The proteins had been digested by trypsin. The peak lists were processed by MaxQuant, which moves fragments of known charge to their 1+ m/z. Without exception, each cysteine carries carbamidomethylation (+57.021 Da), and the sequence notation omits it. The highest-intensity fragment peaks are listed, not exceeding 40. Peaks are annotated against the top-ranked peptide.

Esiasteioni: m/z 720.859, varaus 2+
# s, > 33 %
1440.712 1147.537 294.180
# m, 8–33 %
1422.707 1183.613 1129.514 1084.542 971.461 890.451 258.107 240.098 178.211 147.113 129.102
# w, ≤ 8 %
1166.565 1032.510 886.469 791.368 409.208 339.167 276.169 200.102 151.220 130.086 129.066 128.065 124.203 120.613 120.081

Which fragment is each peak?
ion	m/z
b9	1147.537
precursor	1440.712
y2	294.180
y1	147.113
y9	1183.613
b2	258.107
y8	1084.542
b2-18	240.098
y1-18	129.102
y7	971.461
b8	1032.510
Imm-F	120.081
y1-17	130.086
y3	409.208
b3-18	339.167
y2-18	276.169

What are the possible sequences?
{"EQVLNRYEDFK": "99%"}

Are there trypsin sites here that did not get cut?
The sequence shows 1: after R6.

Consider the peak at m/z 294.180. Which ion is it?
That peak, m/z 294.180, is y2: the last 2 residues (FK), charge 1+.

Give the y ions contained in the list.
y1, y2, y3, y7, y8 and y9.